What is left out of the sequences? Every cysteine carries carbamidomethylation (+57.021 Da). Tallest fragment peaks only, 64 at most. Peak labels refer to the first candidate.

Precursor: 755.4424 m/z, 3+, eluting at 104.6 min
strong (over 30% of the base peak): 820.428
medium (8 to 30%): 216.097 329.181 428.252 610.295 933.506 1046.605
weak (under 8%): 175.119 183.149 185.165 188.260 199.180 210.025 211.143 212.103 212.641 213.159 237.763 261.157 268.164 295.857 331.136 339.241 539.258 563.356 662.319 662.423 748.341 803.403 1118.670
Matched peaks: {"175.119": "y1", "183.149": "internal PL-CO", "185.165": "internal LV-CO", "211.143": "internal PL", "213.159": "internal LV", "216.097": "b2", "268.164": "internal GPL", "329.181": "b3", "428.252": "b4", "539.258": "y5", "563.356": "internal PVGPLV", "610.295": "y6", "803.403": "y8-NH3", "820.428": "y8", "933.506": "y9", "1046.605": "y10", "1118.670": "b11"}
Match: SQLVQPVGPLVVLLPLAGGYSR picked at isotope +1 (probable, 90%)
Mods: none | Share of listed intensity explained: 82% | Stretches of unproven order: S1-Q2, Q5-V11, P15-L16, G18-S21

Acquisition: The origin of the sample is Homo sapiens. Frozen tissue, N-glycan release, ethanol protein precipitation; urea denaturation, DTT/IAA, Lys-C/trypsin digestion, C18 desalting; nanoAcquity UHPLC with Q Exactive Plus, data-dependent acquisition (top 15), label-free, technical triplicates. Recorded for this sample: material: lung tissue; clinical group: lung adenocarcinoma tumor; method: nanoLC-MS/MS, Q Exactive Plus, data-dependent, label-free. enzyme=trypsin. The data were collected using HCD fragmentation.